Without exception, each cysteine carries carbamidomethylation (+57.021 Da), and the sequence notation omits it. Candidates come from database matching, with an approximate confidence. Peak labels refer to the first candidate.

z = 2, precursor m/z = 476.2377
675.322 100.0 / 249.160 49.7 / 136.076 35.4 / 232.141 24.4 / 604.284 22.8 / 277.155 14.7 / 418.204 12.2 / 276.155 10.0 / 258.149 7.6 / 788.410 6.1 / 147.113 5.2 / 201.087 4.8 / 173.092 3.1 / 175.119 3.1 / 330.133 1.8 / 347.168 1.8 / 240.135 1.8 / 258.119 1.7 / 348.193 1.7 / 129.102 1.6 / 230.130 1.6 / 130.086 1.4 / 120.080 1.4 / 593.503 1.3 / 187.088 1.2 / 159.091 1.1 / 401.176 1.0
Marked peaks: 136.076 is immonium Y, 159.091 is immonium W, 175.119 is y1, 232.141 is y2, 249.160 is a2, 277.155 is b2, 347.168 is y3, 348.193 is b3, 401.176 is y4-NH3, 418.204 is y4, 604.284 is y5, 675.322 is y6, 788.410 is y7
Top hit: YIAWADGR
Match confidence: confident, 99%
Could also be: none in contention
PTMs: none
Molecular formula: C44H62N12O12
Theoretical neutral mass: 950.4610 Da
Precursor error: -0.2 ppm
Matched intensity: 86%
Cleavages seen: 7 of 7
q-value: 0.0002
Species: Trichoplusia ni
Residues the ladder does not order: none

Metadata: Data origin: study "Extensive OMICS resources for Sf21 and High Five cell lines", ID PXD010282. The study's record names Spodoptera frugiperda and Trichoplusia ni. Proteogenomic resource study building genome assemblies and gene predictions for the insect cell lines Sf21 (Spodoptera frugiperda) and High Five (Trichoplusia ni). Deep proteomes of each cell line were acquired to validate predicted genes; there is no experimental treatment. Sample conditions: strain: High Five; material: cells; extract: tryptic peptides, high pH reversed-phase prefractionated; method: MaxQuant Andromeda peak list, HCD FTMS. The digestion used trypsin. The software merged each recognised isotope cluster into one peak at charge 1.